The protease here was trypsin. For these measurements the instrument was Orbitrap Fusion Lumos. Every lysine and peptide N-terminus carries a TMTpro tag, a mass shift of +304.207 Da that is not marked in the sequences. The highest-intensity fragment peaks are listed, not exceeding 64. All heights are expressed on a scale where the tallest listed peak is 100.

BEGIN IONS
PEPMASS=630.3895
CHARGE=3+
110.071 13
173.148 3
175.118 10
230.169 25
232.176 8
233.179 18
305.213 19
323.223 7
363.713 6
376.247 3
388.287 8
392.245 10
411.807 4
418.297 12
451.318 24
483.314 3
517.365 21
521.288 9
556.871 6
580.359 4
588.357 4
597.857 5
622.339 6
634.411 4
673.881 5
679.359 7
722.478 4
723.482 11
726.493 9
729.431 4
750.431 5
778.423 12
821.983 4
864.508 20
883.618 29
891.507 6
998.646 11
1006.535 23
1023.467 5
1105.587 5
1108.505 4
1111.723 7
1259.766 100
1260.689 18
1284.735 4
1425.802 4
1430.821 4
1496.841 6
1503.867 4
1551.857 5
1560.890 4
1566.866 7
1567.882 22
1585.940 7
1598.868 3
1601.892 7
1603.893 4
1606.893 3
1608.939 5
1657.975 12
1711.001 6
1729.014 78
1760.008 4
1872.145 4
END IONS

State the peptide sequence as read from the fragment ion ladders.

Precursor: m/z 630.3895; charge: 3+; neutral mass: 1888.147 Da.

We read the y series from the C-terminus, starting from water plus a proton (19.018):
y1 451.318: +432.300 = K(+304.21)
y2 883.618: +432.300 = K(+304.21)
y3 998.646: +115.028 = D
y4 1111.723: +113.077 = L/I
The whole peptide (MH+) lies 777.43 above the last y ion, matching an unread stretch

b ladder, read from the N-terminal end, beginning with a proton (1.007):
b1 392.245: +391.238 = S with the terminal +304.21
b2 521.288: +129.043 = E
b3 622.339: +101.051 = T
b4 679.359: +57.020 = G
b5 778.423: +99.064 = V
b6 891.507: +113.084 = L/I
b7 1006.535: +115.028 = D
From the final b ion to the whole peptide (MH+ minus water): 864.61 = possibly K(+304.21) + K(+304.21)

The match is the peptide SETGVLDKK. Its calculated mass is 1888.145 Da. Note that the steps do not separate L from I.

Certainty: firm, 99%
Assigned peaks: 305.213 tag ion, 392.245 b1, 451.318 y1, 521.288 b2, 622.339 b3, 634.411 y6++, 679.359 b4, 750.431 a5, 778.423 b5, 883.618 y2, 891.507 b6, 998.646 y3, 1006.535 b7, 1111.723 y4